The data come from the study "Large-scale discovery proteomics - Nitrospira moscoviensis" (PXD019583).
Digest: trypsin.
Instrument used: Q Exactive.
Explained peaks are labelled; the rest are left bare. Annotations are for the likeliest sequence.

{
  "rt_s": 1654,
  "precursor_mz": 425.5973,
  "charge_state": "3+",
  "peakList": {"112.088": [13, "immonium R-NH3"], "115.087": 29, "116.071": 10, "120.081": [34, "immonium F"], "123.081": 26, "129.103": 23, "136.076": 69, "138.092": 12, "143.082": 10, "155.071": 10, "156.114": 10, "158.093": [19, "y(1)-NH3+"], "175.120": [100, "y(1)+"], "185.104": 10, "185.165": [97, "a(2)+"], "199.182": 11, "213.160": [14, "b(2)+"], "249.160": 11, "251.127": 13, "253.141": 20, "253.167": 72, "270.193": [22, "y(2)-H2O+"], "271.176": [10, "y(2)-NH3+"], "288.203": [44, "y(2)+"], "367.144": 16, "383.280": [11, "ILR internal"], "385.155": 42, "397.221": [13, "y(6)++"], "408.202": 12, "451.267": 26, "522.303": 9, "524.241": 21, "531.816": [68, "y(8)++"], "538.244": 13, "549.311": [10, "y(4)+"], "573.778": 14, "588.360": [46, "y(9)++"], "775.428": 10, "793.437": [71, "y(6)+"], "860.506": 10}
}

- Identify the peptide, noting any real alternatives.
  VILRPFFNIR
Posterior probability: 0.99

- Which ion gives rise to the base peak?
  That's y(1)+ at m/z 175.120, in other words the last residue (R), charge 1+.

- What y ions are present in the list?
  y1, y2, y4, y6, y8 and y9.